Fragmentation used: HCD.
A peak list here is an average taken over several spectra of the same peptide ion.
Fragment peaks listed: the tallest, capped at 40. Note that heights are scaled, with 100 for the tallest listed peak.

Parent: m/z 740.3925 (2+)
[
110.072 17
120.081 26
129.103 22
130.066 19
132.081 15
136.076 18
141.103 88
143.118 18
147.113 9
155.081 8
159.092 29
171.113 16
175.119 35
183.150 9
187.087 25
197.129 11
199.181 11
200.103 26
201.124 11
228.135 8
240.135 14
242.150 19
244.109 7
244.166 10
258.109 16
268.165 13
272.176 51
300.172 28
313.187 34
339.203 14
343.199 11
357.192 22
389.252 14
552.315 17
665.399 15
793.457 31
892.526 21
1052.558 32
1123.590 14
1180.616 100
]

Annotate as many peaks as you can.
[(175.119, "y1"), (389.252, "y3"), (552.315, "y4"), (665.399, "y5"), (793.457, "y6"), (892.526, "y7"), (1052.558, "y8"), (1123.590, "y9"), (1180.616, "y10"), (300.172, "b2"), (357.192, "b3"), (272.176, "a2"), (228.135, "int VQ"), (242.150, "int QL"), (244.109, "int WG"), (136.076, "immonium Y"), (159.092, "immonium W")]

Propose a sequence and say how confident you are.
LWGAC[Carbamidomethyl]VQLYTLR
Est. probability: 99%